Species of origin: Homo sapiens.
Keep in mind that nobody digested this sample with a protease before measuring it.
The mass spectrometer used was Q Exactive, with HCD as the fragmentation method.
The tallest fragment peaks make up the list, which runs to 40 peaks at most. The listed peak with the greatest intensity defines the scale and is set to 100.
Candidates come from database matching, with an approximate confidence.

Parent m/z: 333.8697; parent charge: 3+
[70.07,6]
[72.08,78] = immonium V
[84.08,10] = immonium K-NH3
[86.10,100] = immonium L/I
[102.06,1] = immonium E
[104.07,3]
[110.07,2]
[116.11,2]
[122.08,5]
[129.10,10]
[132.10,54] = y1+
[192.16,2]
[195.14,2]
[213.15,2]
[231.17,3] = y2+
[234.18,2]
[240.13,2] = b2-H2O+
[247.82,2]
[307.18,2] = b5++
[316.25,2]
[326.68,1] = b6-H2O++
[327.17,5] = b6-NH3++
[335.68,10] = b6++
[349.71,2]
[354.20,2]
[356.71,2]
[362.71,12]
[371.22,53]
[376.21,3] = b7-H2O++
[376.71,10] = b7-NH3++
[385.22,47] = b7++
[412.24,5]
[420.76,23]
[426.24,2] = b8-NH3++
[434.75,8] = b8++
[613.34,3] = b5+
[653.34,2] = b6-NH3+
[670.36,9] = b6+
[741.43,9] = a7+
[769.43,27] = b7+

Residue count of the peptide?
The peptide has 9 residues.

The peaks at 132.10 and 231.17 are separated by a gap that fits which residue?
Gap 99.07: valine (V), residue mass 99.07.

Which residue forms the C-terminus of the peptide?
L/I, leucine or isoleucine.

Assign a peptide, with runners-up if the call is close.
* KERAQGVVL - 0.99